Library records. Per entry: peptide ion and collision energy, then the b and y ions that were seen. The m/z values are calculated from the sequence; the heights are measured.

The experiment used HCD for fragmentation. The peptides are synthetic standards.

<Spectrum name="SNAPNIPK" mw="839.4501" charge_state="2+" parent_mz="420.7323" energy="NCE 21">
<mz>147.113 202.082 244.166 273.119 284.676 320.195 357.250 377.216 471.293 484.215 568.345 597.299 639.382 694.352 753.425</mz>
<abundance>7 89 79 34 6 11 4 5 9 1 100 12 84 1 3</abundance>
<label>"y1" "b2" "y2" "b3" "y5++" "y6++" "y3" "y7++" "y4" "b5" "y5" "b6" "y6" "b7" "y7"</label>
</Spectrum>

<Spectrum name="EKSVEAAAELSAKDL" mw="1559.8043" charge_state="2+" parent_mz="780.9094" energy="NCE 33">
<mz>247.129 258.145 345.177 375.224 393.703 444.245 446.261 458.225 533.293 558.283 573.288 644.325 646.377 715.362 716.388 775.420 786.399 846.457 915.442 917.494 988.531 1028.526 1117.573 1216.642 1303.674</mz>
<abundance>9 44 58 100 9 32 41 20 66 8 15 35 56 86 21 20 50 38 47 47 59 20 70 33 43</abundance>
<label>"y2" "b2" "b3" "y3" "b8++" "b4" "y4" "b9++" "y5" "b11++" "b5" "b6" "y6" "b7" "y14++" "y7" "b8" "y8" "b9" "y9" "y10" "b10" "y11" "y12" "y13"</label>
</Spectrum>

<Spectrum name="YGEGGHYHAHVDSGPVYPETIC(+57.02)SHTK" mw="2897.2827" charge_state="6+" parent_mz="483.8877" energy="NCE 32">
<mz>147.113 221.092 248.160 316.645 350.135 358.175 385.219 423.711 441.855 470.866 472.251 488.232 489.873 522.224 536.758 555.231 601.237 604.765 618.290 632.282 662.279 705.795 734.305 745.366 764.300 782.832 832.366 846.414 901.359 972.396 975.456 1109.455</mz>
<abundance>9 8 9 2 2 32 9 6 4 4 11 5 18 5 43 17 4 8 2 27 12 4 100 9 3 7 5 26 2 3 13 3</abundance>
<label>"y1" "b2" "y2" "y5++" "b3" "y9+++" "y3" "y7++" "b12+++" "b13+++" "y4" "y8++" "b14+++" "b15+++" "y9++" "b10++" "b6" "b11++" "y10++" "y5" "b12++" "b13++" "b14++" "y6" "b7" "b15++" "b16++" "y7" "b8" "b9" "y8" "b10"</label>
</Spectrum>

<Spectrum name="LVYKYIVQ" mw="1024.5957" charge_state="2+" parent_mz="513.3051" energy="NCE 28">
<mz>147.076 213.160 376.223 407.229 504.318 650.387 667.381 780.465 813.451 879.534 912.519</mz>
<abundance>5 37 5 4 8 17 21 21 100 21 14</abundance>
<label>"y1" "b2" "b3" "y6++" "b4" "y5" "b5" "b6" "y6" "b7" "y7"</label>
</Spectrum>

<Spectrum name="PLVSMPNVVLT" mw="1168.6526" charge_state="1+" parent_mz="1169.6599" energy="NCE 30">
<mz>211.144 310.213 397.245 528.285 625.338 642.382 739.381 773.423 838.449 937.518 1050.602</mz>
<abundance>100 99 84 91 26 89 50 17 62 50 25</abundance>
<label>"b2" "b3" "b4" "b5" "b6" "y6" "b7" "y7" "b8" "b9" "b10"</label>
</Spectrum>

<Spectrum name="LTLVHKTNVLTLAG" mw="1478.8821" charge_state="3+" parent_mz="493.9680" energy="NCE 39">
<mz>147.076 215.139 328.223 427.292 454.272 503.806 560.348 564.350 692.445 793.493 907.536 1006.604</mz>
<abundance>100 81 17 10 10 18 5 20 10 12 18 22</abundance>
<label>"y2" "b2" "b3" "b4" "b8++" "b9++" "b10++" "b5" "b6" "b7" "b8" "b9"</label>
</Spectrum>

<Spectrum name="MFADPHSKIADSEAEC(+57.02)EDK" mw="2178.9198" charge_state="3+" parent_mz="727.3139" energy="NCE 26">
<mz>262.140 279.116 350.153 457.713 465.180 514.255 549.774 551.213 607.287 650.803 680.256 715.324 741.325 750.843 751.293 809.854 815.364 858.381 880.335 914.419 915.894 951.413 967.367 1024.947 1082.394 1153.431</mz>
<abundance>5 41 14 5 23 9 18 9 14 9 9 14 5 9 23 5 9 100 9 5 14 77 18 41 23 14</abundance>
<label>"y2" "b2" "b3" "b8++" "b4" "b9++" "b10++" "y4" "b11++" "b12++" "y5" "b13++" "y13++" "b14++" "y6" "y14++" "b15++" "y15++" "y7" "b8" "y16++" "y17++" "y8" "y18++" "y9" "y10"</label>
</Spectrum>

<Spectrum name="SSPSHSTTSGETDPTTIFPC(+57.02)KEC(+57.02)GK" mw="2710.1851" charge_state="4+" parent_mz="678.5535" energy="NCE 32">
<mz>147.113 175.071 204.134 272.124 439.697 479.900 493.208 496.215 513.231 529.723 569.773 580.247 583.247 620.297 621.302 670.820 684.295 719.347 776.860 781.333 783.350 785.019 785.342 827.384 846.381 872.374 875.392 878.386 891.906 920.416 929.396 963.932 1014.456 1025.454 1058.438 1064.980 1108.496 1138.538 1239.586 1274.513 1340.634 1437.687</mz>
<abundance>8 31 6 3 26 33 14 7 17 3 4 4 5 24 14 19 6 100 22 8 4 4 16 26 11 6 3 90 3 13 7 4 3 53 13 4 3 13 10 5 5 5</abundance>
<label>"y1" "b2" "y2" "b3" "y7++" "y12+++" "y4" "b5" "y8++" "b11++" "y9++" "b12++" "b6" "y10++" "y5" "y11++" "b7" "y12++" "y13++" "y6" "b22+++" "y21+++" "b8" "y14++" "y23+++" "b9" "y24+++" "y7" "y15++" "y16++" "b10" "y17++" "y18++" "y8" "b11" "y19++" "y20++" "y9" "y10" "b13" "y11" "y12"</label>
</Spectrum>

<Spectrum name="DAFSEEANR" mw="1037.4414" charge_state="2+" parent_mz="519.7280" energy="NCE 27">
<mz>175.119 187.071 289.162 334.140 353.162 360.199 421.172 426.696 489.242 618.284 705.316 852.385</mz>
<abundance>2 19 4 11 1 11 4 20 22 35 100 32</abundance>
<label>"y1" "b2" "y2" "b3" "y6++" "y3" "b4" "y7++" "y4" "y5" "y6" "y7"</label>
</Spectrum>

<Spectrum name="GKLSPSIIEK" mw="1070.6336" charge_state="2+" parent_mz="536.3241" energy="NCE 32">
<mz>147.113 186.124 276.155 299.208 343.708 386.240 389.239 502.324 507.813 570.325 589.356 683.409 686.408 773.440 796.493 886.524 925.535</mz>
<abundance>18 99 15 36 5 20 25 5 8 2 6 9 84 100 5 91 4</abundance>
<label>"y1" "b2" "y2" "b3" "y6++" "b4" "y3" "y4" "y9++" "b6" "y5" "b7" "y6" "y7" "b8" "y8" "b9"</label>
</Spectrum>

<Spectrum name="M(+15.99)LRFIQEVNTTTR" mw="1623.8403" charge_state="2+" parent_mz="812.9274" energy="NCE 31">
<mz>175.119 261.127 276.167 377.214 417.228 592.305 624.824 691.373 739.410 820.416 934.482 948.474 1033.550 1061.559 1208.627 1349.688 1450.736</mz>
<abundance>92 23 16 18 15 34 17 71 46 48 45 83 28 48 100 14 28</abundance>
<label>"y1" "b2" "y2" "y3" "b3" "y5" "b10++" "y6" "y12++" "y7" "b7" "y8" "b8" "y9" "y10" "b11" "b12"</label>
</Spectrum>